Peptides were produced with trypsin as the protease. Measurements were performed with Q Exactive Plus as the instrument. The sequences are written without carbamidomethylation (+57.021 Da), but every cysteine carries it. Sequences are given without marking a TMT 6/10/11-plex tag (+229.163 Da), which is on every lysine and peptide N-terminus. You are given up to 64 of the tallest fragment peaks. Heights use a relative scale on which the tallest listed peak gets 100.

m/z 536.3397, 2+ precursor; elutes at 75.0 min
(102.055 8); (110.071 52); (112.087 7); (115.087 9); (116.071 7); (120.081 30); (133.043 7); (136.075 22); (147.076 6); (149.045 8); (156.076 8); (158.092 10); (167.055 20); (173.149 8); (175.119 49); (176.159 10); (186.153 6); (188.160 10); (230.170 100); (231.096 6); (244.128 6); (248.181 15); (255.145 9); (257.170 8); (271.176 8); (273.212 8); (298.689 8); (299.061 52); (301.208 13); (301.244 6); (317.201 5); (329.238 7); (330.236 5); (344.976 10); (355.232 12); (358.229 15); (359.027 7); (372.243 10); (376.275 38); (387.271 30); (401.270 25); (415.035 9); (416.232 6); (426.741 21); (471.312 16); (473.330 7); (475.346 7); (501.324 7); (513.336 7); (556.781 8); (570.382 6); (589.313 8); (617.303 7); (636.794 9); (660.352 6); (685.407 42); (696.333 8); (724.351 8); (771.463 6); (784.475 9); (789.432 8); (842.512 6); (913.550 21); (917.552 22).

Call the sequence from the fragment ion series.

Neutral precursor mass: 1070.665 Da, from m/z 536.3397 at charge 2+.

With water plus a proton (19.018) as the starting point, the y ladder from the C-terminus reads:
y1 175.119: +156.101 = R
y3 387.271: +212.152 = perhaps L/I + V (order unknown)
y? 771.463: +384.192 = a gap, left open
From the last y ion up to MH+: 300.21 = A with the terminal +229.16

We read the b series from the N-terminus, starting from a proton (1.007):
b1 301.208: +300.201 = A with the terminal +229.16
b2 372.243: +71.035 = A
b3 471.312: +99.069 = V
b4 570.382: +99.070 = V
b5 685.407: +115.025 = D
b6 784.475: +99.068 = V
Going from the last b ion to the whole peptide (MH+ minus water): 269.19 = perhaps L/I + R (order unknown)

Given the precursor mass, the b ion at 784.475 and the y ion at 175.119 break bonds that are 113.09 apart: L/I

Result: AAVVDVIR, 1070.665 Da (calculated). These steps cannot tell L from I.

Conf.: confident
Peak assignments:
112.087 imm R-NH3
158.092 y(1)-NH3
175.119 y(1)
230.170 tag ion
271.176 y(2)-NH3
273.212 a(1)
301.208 b(1)
372.243 b(2)
387.271 y(3)
471.312 b(3)
570.382 b(4)
685.407 b(5)
771.463 y(7)
784.475 b(6)